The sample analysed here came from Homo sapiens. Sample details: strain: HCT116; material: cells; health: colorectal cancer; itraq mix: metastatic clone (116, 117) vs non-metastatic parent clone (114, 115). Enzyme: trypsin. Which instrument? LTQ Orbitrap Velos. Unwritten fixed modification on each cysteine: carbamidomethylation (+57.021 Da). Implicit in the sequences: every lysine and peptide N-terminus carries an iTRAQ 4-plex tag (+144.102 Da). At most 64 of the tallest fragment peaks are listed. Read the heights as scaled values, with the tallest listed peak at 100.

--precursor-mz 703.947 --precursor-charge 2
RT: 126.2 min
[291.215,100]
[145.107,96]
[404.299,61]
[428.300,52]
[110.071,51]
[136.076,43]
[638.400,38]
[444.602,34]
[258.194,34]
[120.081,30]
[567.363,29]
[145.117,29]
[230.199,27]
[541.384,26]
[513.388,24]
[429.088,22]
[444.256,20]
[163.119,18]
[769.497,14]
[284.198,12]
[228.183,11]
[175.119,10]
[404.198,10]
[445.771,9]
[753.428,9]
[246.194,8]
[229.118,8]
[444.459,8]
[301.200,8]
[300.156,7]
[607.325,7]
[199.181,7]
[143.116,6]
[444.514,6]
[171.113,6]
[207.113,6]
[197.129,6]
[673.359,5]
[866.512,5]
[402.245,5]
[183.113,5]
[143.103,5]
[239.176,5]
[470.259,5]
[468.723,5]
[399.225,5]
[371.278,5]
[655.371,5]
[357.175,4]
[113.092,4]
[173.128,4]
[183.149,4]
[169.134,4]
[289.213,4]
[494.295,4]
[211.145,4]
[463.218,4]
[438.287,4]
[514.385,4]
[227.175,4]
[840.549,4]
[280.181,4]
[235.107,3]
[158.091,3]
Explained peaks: 136.076 Y immonium | 143.116 int(LG-CO) | 145.107 cleaved tag | 171.113 int(LG) | 199.181 int(LL-CO) | 207.113 int(AY-CO) | 227.175 int(LL) | 229.118 int(LD) | 230.199 a1 | 235.107 int(AY) | 258.194 b1 | 284.198 int(LGL) | 291.215 y1 | 300.156 int(LDA) | 371.278 b2 | 399.225 int(GLLD) | 404.299 y2 | 428.300 b3 | 463.218 int(LDAY) | 513.388 a4 | 514.385 a4+i | 541.384 b4 | 567.363 y3 | 638.400 y4 | 753.428 y5 | 769.497 b6 | 866.512 y6
Candidate: ILGLLDAYLK
How sure: secure
PTMs: only the fixed ones; Formula: C62[13C]6H115N13[15N]2O16; Monoisotopic mass: 1405.8788 Da; Backbone bonds with an ion: 9 of 9; Protein match: Elongation factor 1-gamma (EEF1G, P26641); Protein positions: 138-147; Measured neutral mass: 1405.879 Da